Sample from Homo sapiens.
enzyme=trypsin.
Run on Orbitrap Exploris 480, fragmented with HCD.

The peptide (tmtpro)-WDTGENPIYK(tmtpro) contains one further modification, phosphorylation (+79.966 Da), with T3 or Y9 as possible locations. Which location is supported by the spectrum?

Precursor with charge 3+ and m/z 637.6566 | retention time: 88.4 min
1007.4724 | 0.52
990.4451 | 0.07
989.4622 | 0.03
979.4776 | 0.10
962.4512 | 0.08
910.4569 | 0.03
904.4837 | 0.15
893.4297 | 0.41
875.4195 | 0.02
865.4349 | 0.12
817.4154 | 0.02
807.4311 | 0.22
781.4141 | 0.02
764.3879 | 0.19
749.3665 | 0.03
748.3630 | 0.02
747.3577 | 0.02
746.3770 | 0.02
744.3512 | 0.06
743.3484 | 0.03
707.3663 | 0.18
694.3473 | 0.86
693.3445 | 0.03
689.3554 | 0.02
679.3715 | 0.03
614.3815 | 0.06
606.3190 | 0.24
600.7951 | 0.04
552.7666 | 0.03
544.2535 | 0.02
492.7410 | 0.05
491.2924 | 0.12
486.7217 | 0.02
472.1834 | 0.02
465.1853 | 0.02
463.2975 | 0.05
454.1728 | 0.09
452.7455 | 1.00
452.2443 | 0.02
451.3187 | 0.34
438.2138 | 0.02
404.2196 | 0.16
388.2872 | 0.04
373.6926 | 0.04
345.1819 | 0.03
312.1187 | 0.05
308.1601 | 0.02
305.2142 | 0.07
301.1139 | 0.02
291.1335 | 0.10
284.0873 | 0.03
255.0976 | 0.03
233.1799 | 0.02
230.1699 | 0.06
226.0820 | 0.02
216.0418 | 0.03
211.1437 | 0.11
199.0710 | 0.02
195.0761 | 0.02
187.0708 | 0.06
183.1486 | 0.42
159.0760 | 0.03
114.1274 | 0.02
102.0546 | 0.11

It is on Y9, making the peptide (tmtpro)-WDTGENPIY(ph)K(tmtpro). With the modification on Y9 there is a fit to y4^2 at 452.7455, y2 at 694.3473 and b6 at 1007.4724; with it on T3 there is not.

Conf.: secure, 99%
Interpreted peaks: 102.0546 (imm E), 159.0760 (TG internal), 183.1486 (PI-28 internal), 187.0708 (GE internal), 211.1437 (PI internal), 216.0418 (imm Y(ph)), 301.1139 (GEN internal), 305.2142 (whole tag), 404.2196 (y3^2), 451.3187 (y1), 452.7455 (y4^2), 454.1728 (PIY(ph) internal), 463.2975 (a1), 491.2924 (b1), 606.3190 (b2), 679.3715 (a3), 689.3554 (b3-18), 694.3473 (y2), 707.3663 (b3), 746.3770 (b4-18), 764.3879 (b4), 807.4311 (y3), 865.4349 (a5), 875.4195 (b5-18), 893.4297 (b5), 904.4837 (y4), 979.4776 (a6), 989.4622 (b6-18), 990.4451 (b6-17), 1007.4724 (b6)